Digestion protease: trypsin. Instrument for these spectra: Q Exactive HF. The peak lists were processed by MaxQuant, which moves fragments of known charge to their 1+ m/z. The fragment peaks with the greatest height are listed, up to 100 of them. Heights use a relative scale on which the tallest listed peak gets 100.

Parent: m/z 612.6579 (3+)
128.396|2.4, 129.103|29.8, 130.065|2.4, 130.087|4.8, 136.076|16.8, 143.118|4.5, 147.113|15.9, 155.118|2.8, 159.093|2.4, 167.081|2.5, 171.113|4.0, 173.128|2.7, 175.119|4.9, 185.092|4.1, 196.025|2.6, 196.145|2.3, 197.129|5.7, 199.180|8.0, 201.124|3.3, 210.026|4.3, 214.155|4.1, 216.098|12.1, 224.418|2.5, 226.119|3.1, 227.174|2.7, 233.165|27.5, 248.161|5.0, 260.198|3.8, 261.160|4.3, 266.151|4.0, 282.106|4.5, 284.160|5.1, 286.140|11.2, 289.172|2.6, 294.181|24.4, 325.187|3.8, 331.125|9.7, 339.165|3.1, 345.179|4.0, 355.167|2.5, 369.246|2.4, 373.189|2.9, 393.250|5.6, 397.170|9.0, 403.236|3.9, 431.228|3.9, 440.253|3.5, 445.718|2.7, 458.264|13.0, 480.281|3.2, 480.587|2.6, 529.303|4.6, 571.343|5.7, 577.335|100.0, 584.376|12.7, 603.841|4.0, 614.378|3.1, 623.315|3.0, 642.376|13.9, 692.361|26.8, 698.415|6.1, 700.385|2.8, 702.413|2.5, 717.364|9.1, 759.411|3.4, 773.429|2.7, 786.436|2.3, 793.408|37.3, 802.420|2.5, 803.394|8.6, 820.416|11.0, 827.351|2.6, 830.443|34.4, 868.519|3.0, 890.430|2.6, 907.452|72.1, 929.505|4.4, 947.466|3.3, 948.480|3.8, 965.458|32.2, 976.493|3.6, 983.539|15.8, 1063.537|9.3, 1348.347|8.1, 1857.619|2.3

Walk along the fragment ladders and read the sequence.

Neutral precursor mass: 1834.952 Da, from m/z 612.6579 at charge 3+.

From a start of water plus a proton (19.018), the y ions read from the C-terminal end:
y1 147.113: +128.095 = K
y2 294.181: +147.068 = F
y3 393.250: +99.069 = V
y4 480.281: +87.031 = S
y5 577.335: +97.054 = P
y6 692.361: +115.026 = D
y7 820.416: +128.055 = Q
y8 907.452: +87.036 = S
y? 1063.537: +156.085 = a gap that fits R, or G + V (order open)
The gap from the last y ion to the whole peptide (MH+) is 772.42, which corresponds to a gap, not read here

The b-ion series, read from the N-terminus, with a start of 1.007 (one proton):
b? 345.179: +344.172 = a gap, not read here
b? 458.264: +113.085 = L/I
b? 571.343: +113.079 = L/I
b? 642.376: +71.033 = A
b? 773.429: +131.053 = M
b? 830.443: +57.014 = G
b? 929.505: +99.062 = V

Sequence with mass gaps: <344.172>LLAMGVSQDPSVFK. L is written for L/I.

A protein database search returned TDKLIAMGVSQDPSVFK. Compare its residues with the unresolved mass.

- TDK: calculated 344.170, observed 344.172
Peptide mass: 1834.950 Da (calculated).

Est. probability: 99%
Assignments: y1-H2O+ 129.103, y1-NH3+ 130.087, y1+ 147.113, int(PS-H2O) 167.081, int(PS) 185.092, y3++ 197.129, int(LI-CO) 199.180, int(SQ) 216.098, int(LI) 227.174, int(PSV-H2O) 266.151, int(PSV) 284.160, y5++ 289.172, y2+ 294.181, int(SQD) 331.125, b3+ 345.179, int(IAMG) 373.189, y3+ 393.250, int(PSVF) 431.228, b4-H2O+ 440.253, y8-NH3++ 445.718, b4+ 458.264, y4+ 480.281, b5+ 571.343, y5+ 577.335, b6+ 642.376, y6+ 692.361, b7+ 773.429, y7-H2O+ 802.420, y7-NH3+ 803.394, y7+ 820.416, b8+ 830.443, y8-NH3+ 890.430, y8+ 907.452, b9+ 929.505, y10+ 1063.537